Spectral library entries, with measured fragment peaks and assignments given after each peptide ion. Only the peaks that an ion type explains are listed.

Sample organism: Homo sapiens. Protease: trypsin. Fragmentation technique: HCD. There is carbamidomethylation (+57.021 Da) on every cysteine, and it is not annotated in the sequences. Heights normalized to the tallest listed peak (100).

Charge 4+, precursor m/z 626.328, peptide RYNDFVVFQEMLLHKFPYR
#1 110.072 (rel. 7) [immonium H]
#2 120.082 (rel. 92) [immonium F]
#3 136.076 (rel. 9) [immonium Y]
#4 171.150 (rel. 4) [internal VV-CO]
#5 175.120 (rel. 11) [y1]
#6 199.145 (rel. 2) [internal VV]
#7 219.150 (rel. 14) [internal FV-CO]
#8 230.115 (rel. 2) [internal QE-CO]
#9 233.094 (rel. 3) [internal EM-CO]
#10 235.109 (rel. 3) [internal DF-CO]
#11 240.098 (rel. 2) [internal QE-H2O]
#12 247.145 (rel. 6) [internal FV]
#13 251.151 (rel. 3) [internal LH]
#14 258.110 (rel. 6) [internal QE]
#15 261.091 (rel. 5) [internal EM]
#16 263.105 (rel. 3) [internal DF]
#17 266.162 (rel. 7) [internal HK]
#18 275.124 (rel. 2) [b4++]
#19 276.136 (rel. 18) [internal FQ]
#20 348.660 (rel. 4) [b5++]
#21 371.139 (rel. 2) [internal QEM-H2O]
#22 374.175 (rel. 4) [internal EML]
#23 375.206 (rel. 4) [internal VFQ]
#24 377.147 (rel. 2) [internal NDF]
#25 389.151 (rel. 6) [internal QEM]
#26 393.141 (rel. 2) [internal YND]
#27 398.194 (rel. 3) [b6++]
#28 405.179 (rel. 10) [internal FQE]
#29 418.210 (rel. 3) [y3-NH3]
#30 424.234 (rel. 10) [y6++]
#31 434.217 (rel. 4) [b3]
#32 435.237 (rel. 32) [y3]
#33 480.776 (rel. 4) [y7++]
#34 502.232 (rel. 2) [internal QEML]
#35 504.247 (rel. 3) [internal VFQE]
#36 532.218 (rel. 5) [b4-NH3]
#37 536.220 (rel. 4) [internal FQEM]
#38 536.952 (rel. 3) [y12+++]
#39 537.322 (rel. 5) [y8++]
#40 549.244 (rel. 100) [b4]
#41 582.306 (rel. 41) [y4]
#42 602.840 (rel. 14) [y9++]
#43 658.355 (rel. 8) [y10-H2O++]
#44 667.361 (rel. 29) [y10++]
#45 679.289 (rel. 2) [b5-NH3]
#46 696.313 (rel. 100) [b5]
#47 710.402 (rel. 33) [y5]
#48 722.386 (rel. 14) [y11-H2O++]
#49 722.880 (rel. 39) [y11-NH3++]
#50 731.391 (rel. 28) [y11++]
#51 767.387 (rel. 27) [a6]
#52 795.382 (rel. 97) [b6]
#53 804.925 (rel. 60) [y12++]
#54 830.437 (rel. 2) [y6-NH3]
#55 845.949 (rel. 3) [y13-NH3++]
#56 847.461 (rel. 45) [y6]
#57 854.460 (rel. 31) [y13++]
#58 866.456 (rel. 16) [a7]
#59 894.451 (rel. 41) [b7]
#60 903.995 (rel. 4) [y14++]
#61 960.546 (rel. 24) [y7]
#62 1041.523 (rel. 4) [b8]
#63 1073.632 (rel. 12) [y8]
#64 1204.672 (rel. 8) [y9]
#65 1333.713 (rel. 8) [y10]
P(correct): 0.99

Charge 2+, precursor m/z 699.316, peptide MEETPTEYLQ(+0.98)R
#1 136.076 (rel. 1) [immonium Y]
#2 175.119 (rel. 9) [y1]
#3 199.108 (rel. 1) [internal TP]
#4 203.102 (rel. 1) [internal ET-CO]
#5 213.087 (rel. 4) [internal ET-H2O]
#6 215.139 (rel. 3) [internal LQ(+0.98)-CO]
#7 231.097 (rel. 4) [internal ET]
#8 233.095 (rel. 24) [a2]
#9 241.081 (rel. 1) [internal EE-H2O]
#10 243.134 (rel. 1) [internal LQ(+0.98)]
#11 259.091 (rel. 4) [internal EE]
#12 261.090 (rel. 35) [b2]
#13 328.151 (rel. 1) [internal ETP]
#14 342.129 (rel. 5) [internal EET-H2O]
#15 360.138 (rel. 5) [internal EET]
#16 372.121 (rel. 1) [b3-H2O]
#17 390.132 (rel. 14) [b3]
#18 417.245 (rel. 3) [y3]
#19 454.229 (rel. 16) [y7++]
#20 473.169 (rel. 2) [b4-H2O]
#21 491.181 (rel. 5) [b4]
#22 495.752 (rel. 1) [y8-H2O++]
#23 504.750 (rel. 1) [y8++]
#24 580.308 (rel. 9) [y4]
#25 690.316 (rel. 3) [parent-H2O++]
#26 709.356 (rel. 5) [y5]
#27 810.399 (rel. 8) [y6]
#28 889.439 (rel. 3) [y7-H2O]
#29 890.430 (rel. 3) [y7-NH3]
#30 907.450 (rel. 100) [y7]
#31 1008.499 (rel. 21) [y8]
#32 1119.526 (rel. 8) [y9-H2O]
#33 1137.538 (rel. 31) [y9]
#34 1248.573 (rel. 3) [y10-H2O]
#35 1266.577 (rel. 8) [y10]
P(correct): 0.99